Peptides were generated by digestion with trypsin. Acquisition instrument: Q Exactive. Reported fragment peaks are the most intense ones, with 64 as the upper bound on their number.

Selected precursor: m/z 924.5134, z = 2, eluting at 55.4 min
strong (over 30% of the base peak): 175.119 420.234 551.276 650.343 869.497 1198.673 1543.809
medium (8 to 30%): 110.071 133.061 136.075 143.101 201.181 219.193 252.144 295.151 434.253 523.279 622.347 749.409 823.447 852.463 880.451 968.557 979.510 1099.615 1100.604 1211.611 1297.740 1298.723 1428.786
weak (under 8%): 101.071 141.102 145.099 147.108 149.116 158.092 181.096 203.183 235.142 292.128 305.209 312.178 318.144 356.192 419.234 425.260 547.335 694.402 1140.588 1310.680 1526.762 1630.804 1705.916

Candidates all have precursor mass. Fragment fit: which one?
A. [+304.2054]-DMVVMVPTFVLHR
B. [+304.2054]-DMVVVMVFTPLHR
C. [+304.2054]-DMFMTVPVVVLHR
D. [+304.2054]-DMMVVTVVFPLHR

[+304.2054]-DMVVMVPTFVLHR, labeled A. Count the b and y ions that match: 15 for A, 13 for B, 7 for C and 9 for D.

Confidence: very high, 99%
Assigned peaks: 110.071 (H immonium) | 158.092 (y(1)-NH3) | 175.119 (y(1)) | 295.151 (y(2)-NH3) | 305.209 (tag ion) | 312.178 (y(2)) | 420.234 (b(1)) | 425.260 (y(3)) | 523.279 (a(2)) | 551.276 (b(2)) | 622.347 (a(3)) | 650.343 (b(3)) | 749.409 (b(4)) | 852.463 (y(7)-NH3) | 869.497 (y(7)) | 880.451 (b(5)) | 968.557 (y(8)) | 979.510 (b(6)) | 1099.615 (y(9)) | 1198.673 (y(10)) | 1297.740 (y(11)) | 1428.786 (y(12))